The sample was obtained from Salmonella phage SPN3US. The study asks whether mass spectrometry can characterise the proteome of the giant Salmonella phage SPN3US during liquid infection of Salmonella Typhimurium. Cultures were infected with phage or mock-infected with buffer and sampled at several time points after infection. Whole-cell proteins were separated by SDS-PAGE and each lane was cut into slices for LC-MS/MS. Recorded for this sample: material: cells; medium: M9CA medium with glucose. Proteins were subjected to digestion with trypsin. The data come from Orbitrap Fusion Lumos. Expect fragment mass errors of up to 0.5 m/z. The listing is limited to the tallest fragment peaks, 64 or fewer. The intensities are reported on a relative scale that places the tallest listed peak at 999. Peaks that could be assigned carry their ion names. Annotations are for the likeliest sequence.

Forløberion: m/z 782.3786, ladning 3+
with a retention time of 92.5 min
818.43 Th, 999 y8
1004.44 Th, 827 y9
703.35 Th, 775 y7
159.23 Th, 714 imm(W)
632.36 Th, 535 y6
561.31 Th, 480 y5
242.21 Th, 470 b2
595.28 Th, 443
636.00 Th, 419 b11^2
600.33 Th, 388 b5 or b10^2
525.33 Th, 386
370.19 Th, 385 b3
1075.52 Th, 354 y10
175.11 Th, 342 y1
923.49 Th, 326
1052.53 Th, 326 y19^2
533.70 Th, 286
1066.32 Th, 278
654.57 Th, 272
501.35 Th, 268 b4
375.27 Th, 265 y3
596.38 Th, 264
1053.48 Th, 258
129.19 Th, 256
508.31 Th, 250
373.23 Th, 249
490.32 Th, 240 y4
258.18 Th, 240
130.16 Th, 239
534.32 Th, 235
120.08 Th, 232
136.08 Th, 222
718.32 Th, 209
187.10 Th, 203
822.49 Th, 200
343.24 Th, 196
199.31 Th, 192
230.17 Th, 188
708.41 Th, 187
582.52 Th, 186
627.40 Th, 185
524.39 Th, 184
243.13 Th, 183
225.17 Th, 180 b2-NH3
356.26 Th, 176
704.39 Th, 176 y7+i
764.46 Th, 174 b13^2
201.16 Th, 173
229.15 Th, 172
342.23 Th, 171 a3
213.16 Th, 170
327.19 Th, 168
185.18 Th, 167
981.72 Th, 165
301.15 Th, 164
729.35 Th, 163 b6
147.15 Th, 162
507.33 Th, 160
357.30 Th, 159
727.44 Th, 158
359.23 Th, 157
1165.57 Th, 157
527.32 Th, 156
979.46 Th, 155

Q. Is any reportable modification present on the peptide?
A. None to report.

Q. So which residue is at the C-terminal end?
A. Arginine (R)

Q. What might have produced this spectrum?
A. LQQMVEQLDNAAWDAAADTVR
Estimated confidence: secure, 99%
Next best: none found

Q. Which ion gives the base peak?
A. m/z 818.43 is labelled y8, which refers to the last 8 residues (DAAADTVR), charge 1+.

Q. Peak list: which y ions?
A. y1, y3, y4, y5, y6, y7, y8, y9, y10 and y19.

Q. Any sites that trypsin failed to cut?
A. None present.

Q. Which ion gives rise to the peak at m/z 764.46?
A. Peak m/z 764.46 -> b13^2: the first 13 residues (LQQMVEQLDNAAW), charge 2+.